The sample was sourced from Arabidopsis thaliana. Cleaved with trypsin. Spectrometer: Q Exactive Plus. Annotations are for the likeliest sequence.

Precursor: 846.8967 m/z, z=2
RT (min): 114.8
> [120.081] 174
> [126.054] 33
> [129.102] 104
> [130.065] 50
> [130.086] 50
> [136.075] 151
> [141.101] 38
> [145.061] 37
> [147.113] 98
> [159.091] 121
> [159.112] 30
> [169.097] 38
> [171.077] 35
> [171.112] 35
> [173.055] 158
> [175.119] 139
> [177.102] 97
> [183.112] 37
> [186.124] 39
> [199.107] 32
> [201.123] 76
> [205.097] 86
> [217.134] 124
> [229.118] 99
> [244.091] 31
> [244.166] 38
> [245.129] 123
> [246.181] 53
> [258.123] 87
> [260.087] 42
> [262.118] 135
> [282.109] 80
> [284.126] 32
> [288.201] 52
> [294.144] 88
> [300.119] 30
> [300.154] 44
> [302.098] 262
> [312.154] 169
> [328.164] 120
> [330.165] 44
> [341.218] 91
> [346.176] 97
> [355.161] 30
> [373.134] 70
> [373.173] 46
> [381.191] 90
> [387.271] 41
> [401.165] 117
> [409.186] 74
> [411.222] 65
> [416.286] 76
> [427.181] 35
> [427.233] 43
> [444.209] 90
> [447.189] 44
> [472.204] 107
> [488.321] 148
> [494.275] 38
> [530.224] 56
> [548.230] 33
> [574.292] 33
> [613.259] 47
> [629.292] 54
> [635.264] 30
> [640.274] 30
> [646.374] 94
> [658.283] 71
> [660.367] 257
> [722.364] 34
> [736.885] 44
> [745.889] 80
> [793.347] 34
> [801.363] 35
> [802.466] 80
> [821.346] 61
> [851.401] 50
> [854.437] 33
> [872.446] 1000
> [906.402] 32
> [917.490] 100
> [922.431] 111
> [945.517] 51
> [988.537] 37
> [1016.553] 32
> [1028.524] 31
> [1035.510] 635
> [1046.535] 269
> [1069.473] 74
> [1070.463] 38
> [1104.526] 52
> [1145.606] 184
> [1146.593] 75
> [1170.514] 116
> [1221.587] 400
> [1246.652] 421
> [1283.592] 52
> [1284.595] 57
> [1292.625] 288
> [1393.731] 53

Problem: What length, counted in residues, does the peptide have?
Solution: Length: 15 residues.

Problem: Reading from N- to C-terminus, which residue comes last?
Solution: R = arginine.

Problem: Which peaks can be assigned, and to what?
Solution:
136.075	imm. Y
145.061	a2
159.091	imm. W
171.112	internal VA
173.055	b2
175.119	y1
201.123	internal EV-28
229.118	internal EV
258.123	internal AW
300.154	internal EVA
302.098	b3
312.154	internal DTL-18
330.165	internal DTL
373.173	a4
387.271	y3
401.165	b4
444.209	a5
472.204	b5
488.321	y4
640.274	b6-18
658.283	b6
660.367	y6
793.347	a7
821.346	b7
854.437	y8-18
872.446	y8
1035.510	y9
1221.587	y10
1292.625	y11

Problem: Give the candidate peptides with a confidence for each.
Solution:
- GDEVAWYPDGDTLVR (confidence 0.99)
Likely interfering peptide: DSPFTVEDGVTEAVVK/2 at m/z 846.92, with y1 147.113, y2 246.181, b3 300.119, y4 416.286, b4 447.189, y6 646.374, y8 802.466, y9 917.490, y10 1046.535, y11 1145.606, y12 1246.652